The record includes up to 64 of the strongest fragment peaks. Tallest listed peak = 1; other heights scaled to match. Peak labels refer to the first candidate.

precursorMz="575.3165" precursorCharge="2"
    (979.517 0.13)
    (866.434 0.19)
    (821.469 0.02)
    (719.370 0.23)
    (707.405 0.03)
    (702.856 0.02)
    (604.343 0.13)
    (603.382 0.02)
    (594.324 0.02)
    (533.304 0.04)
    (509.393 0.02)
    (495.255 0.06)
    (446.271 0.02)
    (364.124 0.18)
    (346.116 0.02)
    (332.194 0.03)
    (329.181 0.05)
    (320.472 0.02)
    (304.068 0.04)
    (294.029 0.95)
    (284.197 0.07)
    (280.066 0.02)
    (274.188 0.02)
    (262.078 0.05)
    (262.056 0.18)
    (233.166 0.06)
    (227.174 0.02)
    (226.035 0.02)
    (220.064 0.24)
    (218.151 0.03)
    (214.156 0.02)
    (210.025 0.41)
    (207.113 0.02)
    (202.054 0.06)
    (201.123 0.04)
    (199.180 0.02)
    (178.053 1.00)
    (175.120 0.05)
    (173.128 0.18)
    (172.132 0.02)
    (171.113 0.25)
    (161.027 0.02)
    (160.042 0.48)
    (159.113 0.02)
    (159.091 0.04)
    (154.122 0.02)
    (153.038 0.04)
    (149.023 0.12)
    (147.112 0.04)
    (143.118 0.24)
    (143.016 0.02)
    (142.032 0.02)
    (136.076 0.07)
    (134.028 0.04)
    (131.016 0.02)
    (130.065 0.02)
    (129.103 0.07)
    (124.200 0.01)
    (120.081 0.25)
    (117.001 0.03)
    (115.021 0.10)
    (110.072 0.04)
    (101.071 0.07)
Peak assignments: 120.081 immonium F; 143.118 a2+; 171.113 b2+; 175.120 y1+; 284.197 b3+; 329.181 internal-ASGL; 446.271 y4+; 533.304 y5+; 604.343 y6+; 719.370 y7+; 866.434 y8+; 979.517 y9+
Possible identities:
1. AVLFDASGLTR | 0.99
Chemical formula: C51H84N14O16; Theoretical neutral mass: 1148.6190 Da; Precursor mass error: -0.5 ppm; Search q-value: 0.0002; Order not shown by the fragments: A1-V2, G8-T10

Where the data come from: The protease used was trypsin. Measurements were performed with Orbitrap Fusion as the instrument. Fragment m/z values are singly charged equivalents where a charge could be assigned, and as recorded otherwise.